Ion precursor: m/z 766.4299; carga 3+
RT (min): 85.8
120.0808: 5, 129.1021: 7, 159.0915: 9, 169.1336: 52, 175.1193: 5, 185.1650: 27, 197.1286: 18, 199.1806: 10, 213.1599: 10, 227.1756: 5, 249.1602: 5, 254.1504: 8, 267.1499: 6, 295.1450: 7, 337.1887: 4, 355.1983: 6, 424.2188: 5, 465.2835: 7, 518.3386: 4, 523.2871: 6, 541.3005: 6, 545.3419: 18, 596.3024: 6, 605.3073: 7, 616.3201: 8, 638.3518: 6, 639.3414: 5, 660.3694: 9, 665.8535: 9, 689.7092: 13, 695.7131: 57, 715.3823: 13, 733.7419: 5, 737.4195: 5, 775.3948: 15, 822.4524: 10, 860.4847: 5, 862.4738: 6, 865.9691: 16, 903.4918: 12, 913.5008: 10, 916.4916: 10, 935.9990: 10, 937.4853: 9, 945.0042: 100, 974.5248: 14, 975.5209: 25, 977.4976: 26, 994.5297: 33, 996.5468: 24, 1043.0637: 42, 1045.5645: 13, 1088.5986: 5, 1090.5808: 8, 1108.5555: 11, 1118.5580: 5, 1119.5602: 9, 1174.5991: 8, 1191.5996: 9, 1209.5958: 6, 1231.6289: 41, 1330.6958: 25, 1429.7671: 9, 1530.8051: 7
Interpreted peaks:
y1	175.12
y5	545.34
y6	660.37
y7	775.39
y8	903.49
y9	974.52
y10	1045.56
y10^2	523.29
y11	1174.60
y12	1231.63
y12^2	616.32
y13	1330.70
y13^2	665.85
y14	1429.77
y14^2	715.38
y15	1530.81
y16^2	822.45
y17^2	865.97
y18^2	916.49
y19^2	945.00
y20^2	994.53
y21^2	1043.06
y21^3	695.71
b2	213.16
y19-18^2	936.00
a2	185.17
int PV-28	169.13
int PV	197.13
int PVG	254.15
int PVGT	355.20
Rank 1: VLPVGTSLTVVGEAAKDDVGTIR (very strong, 99%)
Matched intensity: 68%
Bonds covered: 18 of 22
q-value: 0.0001
Measured neutral mass: 2296.268 Da
Residues whose order the peaks leave open: V1-L2, V19-I22
Another precursor seems to contribute: IITHPNFNGNTLDNDIM(ox)LIK [z=3] - b2 227.18, b4 465.28, y7 862.47, b8 937.49, y8 977.50, y9 1090.58, b10 1108.56, b11 1209.60

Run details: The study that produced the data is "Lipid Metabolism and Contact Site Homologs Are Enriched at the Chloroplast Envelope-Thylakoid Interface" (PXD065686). Sample from Lathyrus oleraceus. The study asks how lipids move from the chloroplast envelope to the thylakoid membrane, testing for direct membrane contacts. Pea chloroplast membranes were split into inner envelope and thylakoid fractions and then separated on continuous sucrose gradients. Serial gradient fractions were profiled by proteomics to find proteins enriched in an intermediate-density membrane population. The sample: material: chloroplast membrane fraction; extract: sucrose gradient membrane fraction, in-gel tryptic digest. Peptides were generated by digestion with trypsin. Measured on Orbitrap Eclipse.